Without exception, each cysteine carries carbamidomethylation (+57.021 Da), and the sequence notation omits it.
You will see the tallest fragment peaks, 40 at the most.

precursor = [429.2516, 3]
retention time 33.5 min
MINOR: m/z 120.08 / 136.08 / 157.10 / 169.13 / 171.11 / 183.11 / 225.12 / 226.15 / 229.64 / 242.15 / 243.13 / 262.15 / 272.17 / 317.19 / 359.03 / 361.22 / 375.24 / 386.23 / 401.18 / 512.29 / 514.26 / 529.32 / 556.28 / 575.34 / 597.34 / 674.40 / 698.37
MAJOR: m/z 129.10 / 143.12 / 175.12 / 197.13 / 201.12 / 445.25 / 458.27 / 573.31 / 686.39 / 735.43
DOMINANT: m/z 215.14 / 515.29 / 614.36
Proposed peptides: {"DLPPKPGLVGHR": "90%"}
Chemical formula: C58H96N18O15
Precursor error: +2.1 ppm
Share of listed intensity explained: 12%
Protein: Glycerophosphoinositol inositolphosphodiesterase GDPD2 (GDPD2, A0A6J2E5P1)
Observed mass: 1284.733 Da
Ions assigned: y1 +R 175.12; y7 735.43; y10^2 +PPK 529.32; a2 201.12

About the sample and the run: This sample is of Zalophus californianus origin. Recorded for this sample: material: cerebrospinal fluid; setting: stranded animals in rehabilitation, collected post-mortem. The protease used was trypsin. Instrument of acquisition: Orbitrap Fusion Lumos.